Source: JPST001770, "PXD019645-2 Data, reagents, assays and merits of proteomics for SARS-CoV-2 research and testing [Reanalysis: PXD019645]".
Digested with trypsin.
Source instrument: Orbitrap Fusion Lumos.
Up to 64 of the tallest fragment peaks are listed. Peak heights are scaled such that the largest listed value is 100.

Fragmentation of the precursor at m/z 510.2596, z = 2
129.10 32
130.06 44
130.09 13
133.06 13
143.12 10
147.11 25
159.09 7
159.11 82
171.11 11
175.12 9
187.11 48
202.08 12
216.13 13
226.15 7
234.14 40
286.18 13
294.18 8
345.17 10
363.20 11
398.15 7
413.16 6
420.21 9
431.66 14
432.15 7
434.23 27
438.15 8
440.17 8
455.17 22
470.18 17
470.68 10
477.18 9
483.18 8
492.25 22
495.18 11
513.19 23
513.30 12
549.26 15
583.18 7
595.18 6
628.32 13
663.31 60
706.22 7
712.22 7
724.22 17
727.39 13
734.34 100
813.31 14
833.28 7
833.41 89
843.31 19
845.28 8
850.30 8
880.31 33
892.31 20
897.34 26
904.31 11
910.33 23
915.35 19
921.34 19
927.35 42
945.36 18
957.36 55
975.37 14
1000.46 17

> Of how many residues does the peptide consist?
Number of residues: 10.

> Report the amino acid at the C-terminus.
Arginine, written R.

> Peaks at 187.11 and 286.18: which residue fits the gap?
Here the gap is 99.07, a match for valine (V) with its residue mass of 99.07.

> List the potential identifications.
1. SVVANDASTR - confident

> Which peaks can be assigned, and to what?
[(159.11, "a2"), (175.12, "y1"), (187.11, "b2"), (286.18, "b3"), (363.20, "y3"), (434.23, "y4"), (549.26, "y5"), (663.31, "y6"), (734.34, "y7"), (833.41, "y8")]

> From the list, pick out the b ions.
b2 and b3.

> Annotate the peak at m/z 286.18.
m/z: 286.18 | Ion: b3 | Description: the first 3 residues (SVV), charge 1+

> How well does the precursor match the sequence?
The error is +0.3 ppm relative to the theoretical m/z of 510.2594.

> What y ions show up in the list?
y1, y3, y4, y5, y6, y7 and y8.